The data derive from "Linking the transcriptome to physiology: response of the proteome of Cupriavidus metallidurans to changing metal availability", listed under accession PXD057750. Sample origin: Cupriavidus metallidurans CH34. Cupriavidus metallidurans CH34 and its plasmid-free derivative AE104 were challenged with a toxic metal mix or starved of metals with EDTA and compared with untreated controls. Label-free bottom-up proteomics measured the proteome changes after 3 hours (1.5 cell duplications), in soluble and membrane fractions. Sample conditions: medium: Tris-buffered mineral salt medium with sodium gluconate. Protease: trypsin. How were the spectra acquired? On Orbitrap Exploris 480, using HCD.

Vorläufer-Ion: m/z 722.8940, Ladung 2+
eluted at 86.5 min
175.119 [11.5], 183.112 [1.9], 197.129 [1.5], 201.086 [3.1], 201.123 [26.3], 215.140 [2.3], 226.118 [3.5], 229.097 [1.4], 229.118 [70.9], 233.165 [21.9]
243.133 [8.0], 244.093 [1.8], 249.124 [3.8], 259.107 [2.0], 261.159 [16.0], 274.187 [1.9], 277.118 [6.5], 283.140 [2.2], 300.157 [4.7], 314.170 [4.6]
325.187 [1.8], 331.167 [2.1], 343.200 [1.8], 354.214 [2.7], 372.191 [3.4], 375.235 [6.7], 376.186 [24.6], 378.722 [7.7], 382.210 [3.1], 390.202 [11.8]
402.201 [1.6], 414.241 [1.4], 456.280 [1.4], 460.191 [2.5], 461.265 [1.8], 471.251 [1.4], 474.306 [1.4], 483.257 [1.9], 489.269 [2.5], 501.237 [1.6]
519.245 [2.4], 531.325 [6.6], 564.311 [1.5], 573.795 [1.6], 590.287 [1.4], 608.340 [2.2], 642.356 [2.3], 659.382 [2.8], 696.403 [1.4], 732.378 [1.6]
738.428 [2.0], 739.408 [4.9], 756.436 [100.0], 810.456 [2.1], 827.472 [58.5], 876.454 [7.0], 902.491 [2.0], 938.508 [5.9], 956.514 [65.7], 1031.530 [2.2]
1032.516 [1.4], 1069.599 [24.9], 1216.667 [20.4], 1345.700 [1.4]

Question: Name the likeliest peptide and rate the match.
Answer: VEFLEAPQGVTVR (firm, 99%)

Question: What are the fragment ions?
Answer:
m/z 175.119: y1
m/z 201.086: int(EA)
m/z 201.123: a2
m/z 215.140: int(LE-CO)
m/z 226.118: int(PQ)
m/z 229.118: b2
m/z 233.165: int(FL-CO)
m/z 243.133: int(LE)
m/z 249.124: int(EF-CO)
m/z 259.107: int(EF-H2O)
m/z 261.159: int(FL)
m/z 274.187: y2
m/z 277.118: int(EF)
m/z 283.140: int(PQG)
m/z 314.170: int(LEA)
m/z 372.191: int(EFL-H2O)
m/z 375.235: y3
m/z 376.186: b3
m/z 378.722: y7++
m/z 382.210: int(PQGV)
m/z 390.202: int(EFL)
m/z 414.241: y8++
m/z 474.306: y4
m/z 483.257: int(PQGVT)
m/z 489.269: b4
m/z 519.245: int(EFLE)
m/z 531.325: y5
m/z 642.356: y6-NH3
m/z 659.382: y6
m/z 738.428: y7-H2O
m/z 739.408: y7-NH3
m/z 756.436: y7
m/z 827.472: y8
m/z 938.508: y9-H2O
m/z 956.514: y9
m/z 1069.599: y10
m/z 1216.667: y11
m/z 1345.700: y12

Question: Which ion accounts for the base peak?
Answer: What appears at m/z 756.436 is y7, namely the last 7 residues (PQGVTVR), charge 1+.

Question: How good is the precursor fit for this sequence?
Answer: By calculation the m/z is 722.8934, which means an error of +0.9 ppm.